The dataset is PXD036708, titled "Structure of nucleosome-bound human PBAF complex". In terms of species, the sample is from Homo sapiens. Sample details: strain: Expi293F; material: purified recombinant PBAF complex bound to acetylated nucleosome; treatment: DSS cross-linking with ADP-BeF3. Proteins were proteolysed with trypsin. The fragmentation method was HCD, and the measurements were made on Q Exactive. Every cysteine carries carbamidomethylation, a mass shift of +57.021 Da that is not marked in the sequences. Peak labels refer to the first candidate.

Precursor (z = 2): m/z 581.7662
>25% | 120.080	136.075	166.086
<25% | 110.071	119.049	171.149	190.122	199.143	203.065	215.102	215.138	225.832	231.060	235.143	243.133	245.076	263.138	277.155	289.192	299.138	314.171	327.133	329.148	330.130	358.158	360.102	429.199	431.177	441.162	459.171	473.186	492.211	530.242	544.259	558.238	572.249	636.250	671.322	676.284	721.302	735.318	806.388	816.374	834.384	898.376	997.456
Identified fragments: 120.080 is immonium F, 136.075 is immonium Y, 166.086 is y1, 171.149 is a2, 199.143 is b2, 203.065 is int. DD-CO, 215.102 is int. VD, 215.138 is int. EI-CO, 231.060 is int. DD, 243.133 is int. EI, 245.076 is int. DE, 277.155 is int. IY, 299.138 is int. YY-CO, 314.171 is b3, 327.133 is int. YY, 329.148 is y2, 330.130 is int. VDD, 358.158 is int. DEI, 360.102 is int. DDE, 429.199 is b4, 459.171 is int. VDDE, 473.186 is int. DDEI, 492.211 is y3, 530.242 is a5, 558.238 is b5, 671.322 is b6, 806.388 is a7, 816.374 is b7-H2O, 834.384 is b7, 997.456 is b8
Candidate: VVDDEIYYF
Estimated confidence: 0.99
Other contenders: none close
Modifications: none | Elemental formula: C56H75N9O18 | Precursor error: -4.4 ppm | Intensity explained: 90% | Bonds covered: 7 of 8 | Protein: Protein polybromo-1 (PBRM1, Q86U86) | Organism: Homo sapiens | Neutral mass: 1161.518 Da | Cleavage: one end was not made by the enzyme